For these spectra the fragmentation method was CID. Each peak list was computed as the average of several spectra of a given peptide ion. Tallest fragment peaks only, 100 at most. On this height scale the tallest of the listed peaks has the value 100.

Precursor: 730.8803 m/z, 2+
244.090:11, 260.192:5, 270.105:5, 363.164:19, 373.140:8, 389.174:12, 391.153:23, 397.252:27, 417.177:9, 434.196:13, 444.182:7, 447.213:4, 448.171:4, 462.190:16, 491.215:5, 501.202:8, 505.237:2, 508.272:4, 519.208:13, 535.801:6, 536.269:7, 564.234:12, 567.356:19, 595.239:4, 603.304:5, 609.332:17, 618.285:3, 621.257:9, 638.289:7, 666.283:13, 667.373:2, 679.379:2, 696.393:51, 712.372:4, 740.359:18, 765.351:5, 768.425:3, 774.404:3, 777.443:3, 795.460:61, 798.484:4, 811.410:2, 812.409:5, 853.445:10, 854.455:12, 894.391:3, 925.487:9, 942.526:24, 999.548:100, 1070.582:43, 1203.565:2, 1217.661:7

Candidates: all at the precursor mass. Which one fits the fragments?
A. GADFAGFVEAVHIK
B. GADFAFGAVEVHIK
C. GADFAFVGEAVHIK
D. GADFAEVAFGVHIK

A: GADFAGFVEAVHIK. Looking at matched b and y ions, we get 18 for A, 12 for B, 14 for C and 10 for D.

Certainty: 99%
Annotation:
999.548	y(9)
795.460	y(7)
696.393	y(6)
1070.582	y(10)
397.252	y(3)
942.526	y(8)
391.153	b(4)
567.356	y(5)
363.164	a(4)
609.332	y(11)(2+)
462.190	b(5)
519.208	b(6)
434.196	a(5)
666.283	b(7)
244.090	b(3)
925.487	y(8)-NH3
501.202	b(6)-H2O
373.140	b(4)-H2O
638.289	a(7)
1217.661	y(11)
444.182	b(5)-H2O
535.801	y(10)(2+)
491.215	a(6)
260.192	y(2)
765.351	b(8)
447.213	int FVEA
894.391	b(9)
777.443	y(7)-H2O
679.379	y(6)-NH3